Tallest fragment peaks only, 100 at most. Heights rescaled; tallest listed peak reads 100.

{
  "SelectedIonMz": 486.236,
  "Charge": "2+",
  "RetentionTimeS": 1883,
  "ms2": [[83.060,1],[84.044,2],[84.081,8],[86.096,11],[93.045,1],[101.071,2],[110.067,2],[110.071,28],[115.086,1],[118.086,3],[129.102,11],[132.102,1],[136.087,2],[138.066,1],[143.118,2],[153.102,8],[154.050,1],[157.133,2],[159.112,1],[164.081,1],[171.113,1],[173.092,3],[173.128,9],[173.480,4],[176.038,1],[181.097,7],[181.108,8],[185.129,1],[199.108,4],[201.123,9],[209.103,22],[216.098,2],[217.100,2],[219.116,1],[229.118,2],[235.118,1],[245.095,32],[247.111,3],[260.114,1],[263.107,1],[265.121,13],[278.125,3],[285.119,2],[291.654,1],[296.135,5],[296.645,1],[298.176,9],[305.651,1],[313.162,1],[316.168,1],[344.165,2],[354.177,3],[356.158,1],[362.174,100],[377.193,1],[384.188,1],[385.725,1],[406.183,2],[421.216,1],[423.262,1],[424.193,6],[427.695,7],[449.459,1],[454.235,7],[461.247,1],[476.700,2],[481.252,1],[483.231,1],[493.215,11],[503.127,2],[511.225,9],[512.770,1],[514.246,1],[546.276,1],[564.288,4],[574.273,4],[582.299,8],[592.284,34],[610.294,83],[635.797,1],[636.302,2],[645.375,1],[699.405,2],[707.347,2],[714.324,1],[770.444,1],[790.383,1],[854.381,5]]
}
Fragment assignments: 118.086 -> y1 | 265.121 -> y2 | 362.174 -> y3 | 461.247 -> y4 | 209.103 -> b2 | 296.135 -> b3 | 424.193 -> b4 | 511.225 -> b5 | 610.294 -> b6 | 305.651 -> b6^2+ | 707.347 -> b7 | 354.177 -> b7^2+ | 854.381 -> b8 | 427.695 -> b8^2+ | 201.123 -> y2-CH4SO | 298.176 -> y3-CH4SO | 344.165 -> y3-H2O | 278.125 -> b3-H2O | 406.183 -> b4-H2O | 493.215 -> b5-H2O | 247.111 -> b5-H2O^2+ | 592.284 -> b6-H2O | 296.645 -> b6-H2O^2+ | 790.383 -> b8-CH4SO | 181.108 -> a2 | 483.231 -> a5 | 582.299 -> a6 | 454.235 -> parent-CH4SO^2+ | 216.098 -> internal SQ | 217.100 -> internal PM[+15.9949]-CO | 245.095 -> internal PM[+15.9949] | 84.044 -> immonium Q-NH3 | 101.071 -> immonium Q | 110.071 -> immonium H
Candidate: HASQSVPM[+15.9949]V, 0.99
Mods: oxidation on M8
Formula: C40H66N12O14S
Calculated monoisotopic mass: 970.4542 Da
Share of listed intensity explained: 76%
Protein's organism: Homo sapiens
Neutral mass: 970.457 Da
Stretches of unproven order: H1-A2

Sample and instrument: Biological source: Homo sapiens. Sample conditions: run type: fraction series; strain: SK-N-MC expressing HLA-A*02:01; material: cells; health: Ewing sarcoma; treatment: interferon gamma; dose: 100 IU/mL; time: 24 h; extract: HLA class I peptides (bb7.2 immunoprecipitation); fraction: 4. Digestion: none; peptides measured without protease treatment. MS instrument: Orbitrap Fusion | fragmentation: HCD.